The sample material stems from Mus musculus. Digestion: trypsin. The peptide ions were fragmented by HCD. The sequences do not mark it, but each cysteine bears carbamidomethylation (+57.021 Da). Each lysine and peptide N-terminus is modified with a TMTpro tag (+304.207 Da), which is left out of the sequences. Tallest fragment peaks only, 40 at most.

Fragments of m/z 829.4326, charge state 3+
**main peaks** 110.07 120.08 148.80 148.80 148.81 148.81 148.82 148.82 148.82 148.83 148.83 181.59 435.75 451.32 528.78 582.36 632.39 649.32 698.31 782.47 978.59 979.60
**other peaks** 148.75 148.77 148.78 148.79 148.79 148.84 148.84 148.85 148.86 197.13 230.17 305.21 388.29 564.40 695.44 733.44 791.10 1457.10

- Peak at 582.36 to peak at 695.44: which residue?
  The distance between the peaks is 113.08, which fits the residue mass of leucine or isoleucine (L/I), 113.08.

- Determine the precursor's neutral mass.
  Result 2485.276 Da; calc: (m/z − 1.00728) × 3.

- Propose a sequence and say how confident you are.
  * VLDTHADS[Phospho]GDLPVSLMK, 99%

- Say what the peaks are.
  imm H (110.07); intact tag (305.21); b5²⁺ (435.75); y1 (451.32); b7²⁺ (528.78); y2 (582.36); b3 (632.39); b10-H3PO4²⁺ (649.32); y3 (695.44); b10²⁺ (698.31); b4 (733.44); y4 (782.47); y6 (978.59); y6 M+1 (979.60)

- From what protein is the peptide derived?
  Microtubule-associated protein (Map4, A0A0G2JFH2), residues 909 to 925.